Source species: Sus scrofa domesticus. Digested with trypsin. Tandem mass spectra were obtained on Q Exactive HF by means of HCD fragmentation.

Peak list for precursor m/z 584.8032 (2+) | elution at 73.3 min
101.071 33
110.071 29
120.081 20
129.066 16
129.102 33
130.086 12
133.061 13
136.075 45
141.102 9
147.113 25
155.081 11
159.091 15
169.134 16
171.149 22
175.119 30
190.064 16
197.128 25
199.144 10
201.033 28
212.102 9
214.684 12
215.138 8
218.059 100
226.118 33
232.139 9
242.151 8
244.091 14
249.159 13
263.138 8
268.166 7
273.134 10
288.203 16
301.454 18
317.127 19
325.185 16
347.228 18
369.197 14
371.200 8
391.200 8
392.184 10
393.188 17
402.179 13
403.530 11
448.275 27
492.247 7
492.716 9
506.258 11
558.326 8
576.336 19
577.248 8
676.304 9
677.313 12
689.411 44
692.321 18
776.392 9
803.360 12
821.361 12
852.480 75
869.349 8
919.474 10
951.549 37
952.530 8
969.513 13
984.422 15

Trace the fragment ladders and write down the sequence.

The neutral mass of the precursor (m/z 584.8032, 2+) is 1167.592 Da.

Here is the y series, read from the C-terminus and starting from water plus a proton (19.018):
y1 147.113: +128.095 = K
y3 347.228: +200.115 = a gap consistent with L/I + S, or T + V
y4 448.275: +101.047 = T
y5 576.336: +128.061 = Q
y6 689.411: +113.075 = L/I
y7 852.480: +163.069 = Y
y8 951.549: +99.069 = V
MH+ - last y ion: 217.05 = a gap consistent with C(+57.02) + G

Reading from the N-terminal end, the b series starts at a proton (1.007):
b2 218.059: +217.052 = a gap consistent with C(+57.02) + G
b3 317.127: +99.068 = V

These singly charged ions give only part of the sequence: (217.052 Da)VYLQT(200.115 Da)K. L stands for leucine or isoleucine, which have the same mass.

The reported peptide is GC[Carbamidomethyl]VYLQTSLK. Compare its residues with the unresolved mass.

- GC[Carbamidomethyl]: calculated 217.052, observed 217.052
- SL: calculated 200.116, observed 200.115
The whole peptide comes to 1167.596 Da, against 1167.592 measured.

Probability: 99%
Fragment ions: Imm-Q = 101.071, y1-H2O = 129.102, y1-NH3 = 130.086, Imm-Y = 136.075, y1 = 147.113, a2 = 190.064, b2 = 218.059, b3 = 317.127, y3 = 347.228, y4 = 448.275, int. YLQT = 506.258, y5-H2O = 558.326, y5 = 576.336, y6 = 689.411, y7 = 852.480, y8 = 951.549